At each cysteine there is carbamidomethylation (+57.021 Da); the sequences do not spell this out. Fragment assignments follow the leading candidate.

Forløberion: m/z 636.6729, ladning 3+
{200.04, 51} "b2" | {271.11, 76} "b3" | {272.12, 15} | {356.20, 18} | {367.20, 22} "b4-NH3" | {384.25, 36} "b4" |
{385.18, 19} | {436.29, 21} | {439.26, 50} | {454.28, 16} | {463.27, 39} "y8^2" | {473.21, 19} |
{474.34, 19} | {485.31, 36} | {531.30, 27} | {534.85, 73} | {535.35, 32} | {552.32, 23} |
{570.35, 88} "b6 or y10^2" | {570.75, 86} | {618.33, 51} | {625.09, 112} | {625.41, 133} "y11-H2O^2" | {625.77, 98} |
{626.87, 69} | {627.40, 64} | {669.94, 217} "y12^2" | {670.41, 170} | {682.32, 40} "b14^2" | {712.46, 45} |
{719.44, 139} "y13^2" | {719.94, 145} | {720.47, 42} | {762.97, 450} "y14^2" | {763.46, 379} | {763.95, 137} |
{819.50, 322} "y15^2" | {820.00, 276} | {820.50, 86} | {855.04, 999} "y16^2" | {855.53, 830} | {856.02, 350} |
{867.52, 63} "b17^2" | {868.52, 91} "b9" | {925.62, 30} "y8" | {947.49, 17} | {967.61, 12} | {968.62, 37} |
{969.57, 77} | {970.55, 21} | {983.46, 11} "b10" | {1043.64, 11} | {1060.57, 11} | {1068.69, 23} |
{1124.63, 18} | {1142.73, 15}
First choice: AQALSVAQVDHVGSVRDR [99%]
Precursor error: -0.2 ppm | Share of listed intensity explained: 44% | Bonds covered: 9 of 17 | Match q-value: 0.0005 | Source protein: Channel protein TolC (BAE27_06095, A0A1E7YNE2) | Species: Acidithiobacillus caldus | Order taken from the database: A1-Q2, A7-V9, H11-S14, V15-D17

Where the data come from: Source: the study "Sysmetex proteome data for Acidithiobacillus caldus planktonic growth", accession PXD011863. The biological material was derived from Acidithiobacillus caldus. Conditions of this sample: material: planktonic cells. The peptides result from digestion with trypsin. Measured on LTQ Orbitrap Elite. Expect fragment mass errors of up to 0.5 m/z.